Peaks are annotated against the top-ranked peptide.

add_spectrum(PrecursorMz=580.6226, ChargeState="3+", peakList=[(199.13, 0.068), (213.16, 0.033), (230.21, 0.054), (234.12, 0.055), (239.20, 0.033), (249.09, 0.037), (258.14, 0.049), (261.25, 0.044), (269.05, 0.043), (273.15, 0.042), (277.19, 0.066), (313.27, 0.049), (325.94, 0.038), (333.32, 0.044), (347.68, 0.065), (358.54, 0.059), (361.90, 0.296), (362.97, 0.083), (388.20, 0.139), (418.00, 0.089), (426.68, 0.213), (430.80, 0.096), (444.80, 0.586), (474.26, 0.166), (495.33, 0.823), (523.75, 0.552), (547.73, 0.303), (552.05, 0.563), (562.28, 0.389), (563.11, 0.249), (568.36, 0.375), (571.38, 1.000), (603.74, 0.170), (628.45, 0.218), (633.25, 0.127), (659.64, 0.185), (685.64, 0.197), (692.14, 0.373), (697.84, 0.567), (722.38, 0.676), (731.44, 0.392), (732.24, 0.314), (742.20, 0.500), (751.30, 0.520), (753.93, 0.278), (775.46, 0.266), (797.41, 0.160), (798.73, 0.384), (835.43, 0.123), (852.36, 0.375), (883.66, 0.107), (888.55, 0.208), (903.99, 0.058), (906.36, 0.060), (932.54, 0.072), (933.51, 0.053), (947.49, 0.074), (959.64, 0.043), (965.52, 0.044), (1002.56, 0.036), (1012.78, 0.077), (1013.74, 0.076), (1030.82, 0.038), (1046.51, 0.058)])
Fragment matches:
* 495.33 = b9²⁺
* 444.80 = b8²⁺
* 523.75 = b10²⁺
* 751.30 = y7
* 852.36 = y8
* 547.73 = y15³⁺ or y10-H2O²⁺
* 753.93 = b14²⁺
* 775.46 = b7
* 628.45 = b6
* 426.68 = y8²⁺
* 888.55 = b8
* 603.74 = b11²⁺
* 474.26 = y9-H2O²⁺
* 797.41 = b15²⁺
* 388.20 = b7²⁺
* 947.49 = y9-H2O
* 347.68 = y6²⁺
* 1046.51 = b10
* 234.12 = y2
* 965.52 = y9
Best candidate: VRPGAFFLTGC[Carbamidomethyl]GNESK [very strong, 99%]
Monoisotopic mass: 1738.8461 Da
Matched intensity: 39%
Observed mass: 1738.846 Da
Order not fixed by the main ion series: V1-F6, G12-E14

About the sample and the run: The sample was prepared from Staphylococcus aureus subsp. aureus str. Newman. Sample details: strain: Newman; material: cells; medium: chemically defined medium without methionine; treatment: methionine addition after methionine deprivation; dose: 10 mM methionine. Cleavage enzyme: trypsin. Fragments were measured at unit resolution, so match them within 0.5 m/z.